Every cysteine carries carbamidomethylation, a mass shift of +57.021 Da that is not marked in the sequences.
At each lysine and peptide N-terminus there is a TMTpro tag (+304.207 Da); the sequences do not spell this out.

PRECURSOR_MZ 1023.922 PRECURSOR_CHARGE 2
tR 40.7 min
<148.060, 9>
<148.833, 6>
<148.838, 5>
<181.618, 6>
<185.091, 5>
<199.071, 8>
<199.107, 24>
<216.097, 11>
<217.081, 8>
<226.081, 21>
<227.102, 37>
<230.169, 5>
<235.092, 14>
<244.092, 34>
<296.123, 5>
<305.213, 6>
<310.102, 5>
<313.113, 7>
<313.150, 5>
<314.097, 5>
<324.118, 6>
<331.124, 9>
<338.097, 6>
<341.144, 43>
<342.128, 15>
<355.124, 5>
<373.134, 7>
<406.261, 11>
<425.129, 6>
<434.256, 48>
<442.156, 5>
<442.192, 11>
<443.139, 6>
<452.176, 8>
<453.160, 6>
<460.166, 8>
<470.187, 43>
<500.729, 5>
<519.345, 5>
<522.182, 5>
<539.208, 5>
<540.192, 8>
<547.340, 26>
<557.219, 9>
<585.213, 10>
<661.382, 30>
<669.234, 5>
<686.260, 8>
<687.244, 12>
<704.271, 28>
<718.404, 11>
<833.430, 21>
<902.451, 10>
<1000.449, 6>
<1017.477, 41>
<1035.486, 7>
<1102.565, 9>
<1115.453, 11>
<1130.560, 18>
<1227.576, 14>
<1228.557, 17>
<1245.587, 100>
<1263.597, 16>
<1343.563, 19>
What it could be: {"ELNGDS(+79.97)DLDPENESE": "99%"}
Modifications: phosphorylation on S6
Formula: C73[13C]7H125N18[15N]2O40P
Calculated monoisotopic mass: 2045.8275 Da
Backbone bonds with an ion: 9 of 14
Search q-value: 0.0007
Protein: WD repeat-containing protein 43 (WDR43, Q15061)
Protein positions: 661-675
Cleavage: one end was not made by the enzyme
Order not fixed by the main ion series: S6-D7, L8-D9, P10-E13
Peak annotations: y1 at 148.060; y2 at 235.092; y6 at 704.271; b1 at 434.256; b2 at 547.340; b3 at 661.382; b4 at 718.404; b5 at 833.430; b7 at 1115.453; b9 at 1343.563; y2-H2O at 217.081; y4-H2O at 460.166; y6-H2O at 686.260; y6-NH3 at 687.244; b6-H3PO4 at 902.451; b7-H3PO4 at 1017.477; b8-H3PO4 at 1130.560; b9-H3PO4 at 1245.587; a1 at 406.261; a2 at 519.345; internal-PE-CO at 199.107; internal-EN-CO at 216.097; internal-EN-H2O at 226.081; internal-PE at 227.102; internal-EN at 244.092; internal-NES-H2O at 313.113; internal-DPE-H2O at 324.118; internal-NES at 331.124; internal-PEN at 341.144; internal-DPE at 342.128; internal-ENE-H2O at 355.124; internal-ENE at 373.134; internal-PENE at 470.187; internal-PENES at 557.219; whole tag at 305.213

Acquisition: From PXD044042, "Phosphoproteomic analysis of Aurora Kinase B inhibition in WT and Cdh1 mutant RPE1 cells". The biological source of the sample is Homo sapiens. Sample conditions: strain: RPE1; material: cells; tmt mix: wild type and Cdh1 mutant, barasertib and untreated. Protease used: trypsin. Measured on Orbitrap Eclipse (HCD).